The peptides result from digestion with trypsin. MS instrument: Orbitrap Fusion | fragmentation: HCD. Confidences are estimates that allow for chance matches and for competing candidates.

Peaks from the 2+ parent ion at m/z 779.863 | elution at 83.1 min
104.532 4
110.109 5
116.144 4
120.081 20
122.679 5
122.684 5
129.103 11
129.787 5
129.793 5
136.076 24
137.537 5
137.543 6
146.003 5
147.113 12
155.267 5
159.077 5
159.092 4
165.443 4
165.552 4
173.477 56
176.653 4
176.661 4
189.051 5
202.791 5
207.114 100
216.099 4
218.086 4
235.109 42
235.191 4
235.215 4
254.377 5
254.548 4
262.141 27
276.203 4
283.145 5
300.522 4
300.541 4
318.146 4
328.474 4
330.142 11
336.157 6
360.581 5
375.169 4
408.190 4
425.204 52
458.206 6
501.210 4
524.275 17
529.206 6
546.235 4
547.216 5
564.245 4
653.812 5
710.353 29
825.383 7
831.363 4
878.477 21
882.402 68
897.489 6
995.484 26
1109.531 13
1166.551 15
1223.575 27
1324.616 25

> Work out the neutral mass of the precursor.
Mass (neutral) 1557.711 Da, computed as (m/z − 1.00728) × 2.

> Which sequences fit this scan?
1) SFTGGNLGDWVYDK (near certain)

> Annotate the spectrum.
120.081 is imm(F); 129.103 is y1-H2O; 136.076 is imm(Y); 147.113 is y1; 159.077 is int. TG; 159.092 is imm(W); 207.114 is a2; 216.099 is int. TGG; 235.109 is b2; 262.141 is y2; 318.146 is b3-H2O; 330.142 is int. TGGN; 336.157 is b3; 375.169 is b4-H2O; 425.204 is y3; 458.206 is int. GDWV; 524.275 is y4; 546.235 is b6-H2O; 547.216 is b6-NH3; 564.245 is b6; 653.812 is y12-H2O²⁺; 710.353 is y5; 825.383 is y6; 831.363 is b9-H2O; 882.402 is y7; 995.484 is y8; 1109.531 is y9; 1166.551 is y10; 1223.575 is y11; 1324.616 is y12